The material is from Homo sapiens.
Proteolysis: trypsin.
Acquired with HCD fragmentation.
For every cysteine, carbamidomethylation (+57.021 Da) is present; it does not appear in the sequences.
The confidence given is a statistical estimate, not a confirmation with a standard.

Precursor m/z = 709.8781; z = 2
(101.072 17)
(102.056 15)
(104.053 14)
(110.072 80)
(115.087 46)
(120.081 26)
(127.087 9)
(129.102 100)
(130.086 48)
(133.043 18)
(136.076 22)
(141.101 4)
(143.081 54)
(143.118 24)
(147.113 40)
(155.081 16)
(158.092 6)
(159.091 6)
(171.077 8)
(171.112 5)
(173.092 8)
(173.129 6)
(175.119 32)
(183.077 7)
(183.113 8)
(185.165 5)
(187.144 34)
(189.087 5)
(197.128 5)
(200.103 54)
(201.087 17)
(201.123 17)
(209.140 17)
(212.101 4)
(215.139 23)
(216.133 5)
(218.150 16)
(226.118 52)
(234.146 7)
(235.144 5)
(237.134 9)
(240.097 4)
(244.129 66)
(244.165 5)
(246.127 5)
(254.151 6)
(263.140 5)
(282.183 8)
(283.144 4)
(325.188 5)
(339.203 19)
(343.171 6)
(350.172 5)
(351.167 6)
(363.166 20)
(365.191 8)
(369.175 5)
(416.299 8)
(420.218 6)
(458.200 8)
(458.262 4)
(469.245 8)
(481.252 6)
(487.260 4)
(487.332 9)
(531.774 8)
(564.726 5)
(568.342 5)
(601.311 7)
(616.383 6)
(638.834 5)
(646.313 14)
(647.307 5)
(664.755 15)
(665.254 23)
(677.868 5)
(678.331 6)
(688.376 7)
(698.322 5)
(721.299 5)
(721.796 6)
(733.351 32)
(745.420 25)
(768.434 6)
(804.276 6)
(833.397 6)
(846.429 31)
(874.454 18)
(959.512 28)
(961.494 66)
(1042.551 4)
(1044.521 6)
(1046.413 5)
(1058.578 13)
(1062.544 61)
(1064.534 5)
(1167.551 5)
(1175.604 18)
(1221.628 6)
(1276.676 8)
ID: (carb)-VTLTSEEEARLK - 0.99
Elemental formula: C59H103N17O23 | Error: +0.3 ppm | Matched intensity: 42% | Bonds covered: 10 of 11 | Protein: L-lactate dehydrogenase A chain (LDHA, P00338) | Residues: 306-317 | Stretches of unproven order: R10-L11
Assigned peaks: 102.056 is immonium E | 115.087 is a1 | 129.102 is y1-H2O | 130.086 is y1-NH3 | 143.081 is b1 | 147.113 is y1 | 216.133 is a2 | 226.118 is b2-H2O | 244.129 is b2 | 339.203 is b3-H2O | 416.299 is y3 | 458.262 is b4 | 481.252 is y8 2+ | 487.332 is y4 | 531.774 is y9 2+ | 616.383 is y5 | 638.834 is y11 2+ | 745.420 is y6 | 874.454 is y7 | 961.494 is y8 | 1044.521 is y9-H2O | 1062.544 is y9 | 1276.676 is y11